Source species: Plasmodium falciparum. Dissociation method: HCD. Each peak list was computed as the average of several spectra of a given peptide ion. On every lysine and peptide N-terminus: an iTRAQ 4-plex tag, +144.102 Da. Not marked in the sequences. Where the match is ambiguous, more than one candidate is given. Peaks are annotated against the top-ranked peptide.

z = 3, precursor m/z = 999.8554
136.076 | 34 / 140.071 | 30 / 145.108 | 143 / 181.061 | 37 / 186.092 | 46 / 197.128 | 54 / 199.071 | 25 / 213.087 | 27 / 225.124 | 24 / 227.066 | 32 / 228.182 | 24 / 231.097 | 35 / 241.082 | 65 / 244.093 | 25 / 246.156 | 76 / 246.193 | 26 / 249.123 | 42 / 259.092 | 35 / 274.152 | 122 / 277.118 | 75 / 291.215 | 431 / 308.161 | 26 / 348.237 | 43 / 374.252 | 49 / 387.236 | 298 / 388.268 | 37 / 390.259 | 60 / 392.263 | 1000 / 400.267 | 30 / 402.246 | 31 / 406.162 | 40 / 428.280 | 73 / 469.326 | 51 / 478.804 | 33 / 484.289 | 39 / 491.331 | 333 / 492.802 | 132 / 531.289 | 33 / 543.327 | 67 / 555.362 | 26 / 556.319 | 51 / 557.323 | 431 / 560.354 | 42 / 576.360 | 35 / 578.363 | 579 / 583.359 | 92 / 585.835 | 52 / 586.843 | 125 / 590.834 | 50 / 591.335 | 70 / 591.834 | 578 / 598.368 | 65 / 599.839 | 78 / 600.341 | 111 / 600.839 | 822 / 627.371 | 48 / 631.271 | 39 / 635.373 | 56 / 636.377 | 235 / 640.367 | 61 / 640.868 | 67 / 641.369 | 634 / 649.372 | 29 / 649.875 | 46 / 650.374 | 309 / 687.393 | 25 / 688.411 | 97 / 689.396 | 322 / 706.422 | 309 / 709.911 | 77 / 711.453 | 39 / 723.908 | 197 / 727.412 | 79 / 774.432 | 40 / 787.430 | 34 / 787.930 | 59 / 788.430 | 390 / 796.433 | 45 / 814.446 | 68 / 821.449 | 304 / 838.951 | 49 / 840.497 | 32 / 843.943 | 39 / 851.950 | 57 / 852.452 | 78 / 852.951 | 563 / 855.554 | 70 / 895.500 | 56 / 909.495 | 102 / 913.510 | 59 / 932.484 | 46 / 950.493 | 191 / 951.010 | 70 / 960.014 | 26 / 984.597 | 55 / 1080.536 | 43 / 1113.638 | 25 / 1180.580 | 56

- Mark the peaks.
  * 291.215 = y1 +K
* 392.263 = y2 +T
* 491.331 = y3 +V
* 578.363 = y4 +S
* 706.422 = y5 +Q
* 821.449 = y6 +D
* 950.493 = y7 +E
* 1180.580 = y9 +TE
* 274.152 = b1 +E
* 387.236 = b2 +L
* 484.289 = b3 +P
* 583.359 = b4 +V
* 855.554 = b5 +K
* 428.280 = b5^2
* 984.597 = b6 +E
* 492.802 = b6^2
* 1113.638 = b7 +E
* 557.323 = b7^2
* 600.839 = b8^2 +S
* 650.374 = b9^2 +V
* 723.908 = b10^2 +F
* 788.430 = b11^2 +E
* 852.951 = b12^2 +E
* 909.495 = b13^2 +L
* 960.014 = b14^2 +T
* 374.252 = y2-H2O
* 560.354 = y4-H2O
* 688.411 = y5-H2O
* 689.396 = y5-NH3
* 932.484 = y7-H2O
* 591.834 = b8-H2O^2
* 641.369 = b9-H2O^2
* 843.943 = b12-H2O^2
* 951.010 = b14-H2O^2
* 1080.536 = b16-NH3^2
* 246.156 = a1
* 555.362 = a4
* 197.128 = int PV
* 213.087 = int TE-H2O
* 231.097 = int TE
* 241.082 = int EE-H2O
* 244.093 = int DQ
* 249.123 = int FE-CO
* 259.092 = int EE
* 277.118 = int FE
* 402.246 = int KE
* 406.162 = int FEE
* 469.326 = int PVK
* 531.289 = int KEE
* 598.368 = int PVKE
* 727.412 = int PVKEE
* 814.446 = int PVKEES
* 145.108 = tag ion

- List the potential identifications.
  1. ELPVKEESVFEELTEEDQSVTK, probability 99%

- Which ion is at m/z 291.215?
  m/z: 291.215 | Ion: y1 | Description: the last residue (K), charge 1+